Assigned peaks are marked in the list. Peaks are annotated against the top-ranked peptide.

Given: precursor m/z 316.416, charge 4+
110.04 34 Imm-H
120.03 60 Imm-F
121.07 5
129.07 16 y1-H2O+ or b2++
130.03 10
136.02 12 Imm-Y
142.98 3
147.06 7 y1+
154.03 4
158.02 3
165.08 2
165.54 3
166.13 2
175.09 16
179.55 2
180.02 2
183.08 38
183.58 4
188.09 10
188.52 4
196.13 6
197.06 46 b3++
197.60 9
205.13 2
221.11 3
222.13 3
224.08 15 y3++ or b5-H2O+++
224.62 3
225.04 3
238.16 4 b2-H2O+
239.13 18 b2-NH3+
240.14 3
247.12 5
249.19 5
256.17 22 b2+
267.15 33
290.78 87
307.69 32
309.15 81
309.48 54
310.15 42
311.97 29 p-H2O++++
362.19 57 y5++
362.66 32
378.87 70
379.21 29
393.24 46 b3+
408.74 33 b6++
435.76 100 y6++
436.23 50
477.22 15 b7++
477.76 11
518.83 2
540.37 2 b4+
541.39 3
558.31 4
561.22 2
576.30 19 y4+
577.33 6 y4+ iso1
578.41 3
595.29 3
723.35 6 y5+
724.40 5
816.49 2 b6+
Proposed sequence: VRHFFEHYK
P(correct): 99%
Other possibilities: none
Matched intensity: 44%; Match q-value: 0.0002; Precursor neutral mass: 1261.635 Da; Order not shown by the fragments: V1-R2

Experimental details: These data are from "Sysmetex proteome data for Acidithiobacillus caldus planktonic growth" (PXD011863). This one is from Acidithiobacillus caldus. The digesting enzyme was trypsin. Acquisition instrument: LTQ Orbitrap Elite. Low-resolution MS/MS; allow 0.5 m/z on fragment masses.